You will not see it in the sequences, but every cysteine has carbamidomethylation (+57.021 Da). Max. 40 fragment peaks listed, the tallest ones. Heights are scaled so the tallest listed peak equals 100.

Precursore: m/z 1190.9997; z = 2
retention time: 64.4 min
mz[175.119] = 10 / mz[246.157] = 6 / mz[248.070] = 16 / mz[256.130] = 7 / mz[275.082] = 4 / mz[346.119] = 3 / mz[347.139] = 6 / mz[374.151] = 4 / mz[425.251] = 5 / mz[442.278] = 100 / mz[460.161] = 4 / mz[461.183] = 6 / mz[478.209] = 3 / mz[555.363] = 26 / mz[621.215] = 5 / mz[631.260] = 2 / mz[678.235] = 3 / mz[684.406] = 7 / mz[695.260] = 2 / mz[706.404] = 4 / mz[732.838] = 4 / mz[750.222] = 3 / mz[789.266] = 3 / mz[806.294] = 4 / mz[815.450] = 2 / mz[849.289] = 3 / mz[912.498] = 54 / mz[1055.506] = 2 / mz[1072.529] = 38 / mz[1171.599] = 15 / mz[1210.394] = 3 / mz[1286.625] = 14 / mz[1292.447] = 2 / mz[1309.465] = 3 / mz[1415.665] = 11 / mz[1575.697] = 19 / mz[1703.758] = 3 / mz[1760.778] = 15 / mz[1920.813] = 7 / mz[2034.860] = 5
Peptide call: SCVNCGQCEDVCPMEIPVAR (almost certain)
Molecular formula: C93H153N29O34S5; Mass error: +4.6 ppm; Matched intensity: 94%; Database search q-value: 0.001; Observed mass: 2379.985 Da
Assigned peaks: 175.12 = y1, 246.16 = y2, 442.28 = y4, 555.36 = y5, 684.41 = y6, 815.45 = y7, 912.50 = y8, 1072.53 = y9, 1171.60 = y10, 1286.63 = y11, 1415.67 = y12, 1575.70 = y13, 1703.76 = y14, 1760.78 = y15, 1920.81 = y16, 2034.86 = y17, 248.07 = b2, 347.14 = b3, 461.18 = b4, 621.22 = b5, 678.24 = b6, 806.29 = b7, 1210.39 = b10, 1309.47 = b11, 425.25 = y4-NH3, 1055.51 = y9-NH3, 789.27 = b7-NH3, 1292.45 = b11-NH3, 275.08 = int. NC, 346.12 = int. CGQ, 374.15 = int. CVN, 460.16 = int. NCGQ

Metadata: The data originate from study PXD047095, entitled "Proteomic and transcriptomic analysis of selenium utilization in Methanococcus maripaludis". Sample origin: Methanococcus maripaludis. The sample: strain: JJ (DSM 2067); genome: CP026606; material: cells; medium: McSe medium. The digesting enzyme was trypsin. Fragmentation: HCD; instrument: Q Exactive.